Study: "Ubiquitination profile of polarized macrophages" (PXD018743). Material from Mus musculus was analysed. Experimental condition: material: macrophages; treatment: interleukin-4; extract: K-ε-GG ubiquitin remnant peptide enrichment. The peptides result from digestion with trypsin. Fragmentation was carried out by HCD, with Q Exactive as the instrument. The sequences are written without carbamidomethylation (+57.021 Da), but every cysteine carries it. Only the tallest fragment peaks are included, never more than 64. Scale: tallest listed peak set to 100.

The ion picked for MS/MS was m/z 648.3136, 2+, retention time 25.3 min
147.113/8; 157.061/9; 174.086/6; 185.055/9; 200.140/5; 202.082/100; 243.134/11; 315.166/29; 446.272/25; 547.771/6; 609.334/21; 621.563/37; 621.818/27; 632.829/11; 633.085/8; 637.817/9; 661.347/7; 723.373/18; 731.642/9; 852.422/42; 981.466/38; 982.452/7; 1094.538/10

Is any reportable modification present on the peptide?
Yes. Mods: a diglycine remnant of ubiquitin on K9.

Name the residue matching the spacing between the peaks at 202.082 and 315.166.
The spacing of 113.084 matches leucine or isoleucine (L/I), whose residue mass is 113.084.

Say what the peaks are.
y1 (147.113); y3 (446.272); y4 (609.334); y5 (723.373); y6 (852.422); y7 (981.466); y8 (1094.538); y8(2+) (547.771); b2 (202.082); b3 (315.166); b2-NH3 (185.055); a2 (174.086); internal LE (243.134)

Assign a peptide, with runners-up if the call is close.
  SNLEENYGK[GG]K - 98%

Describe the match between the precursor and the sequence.
Against the calculated m/z of 648.3149, the error is -2.1 ppm.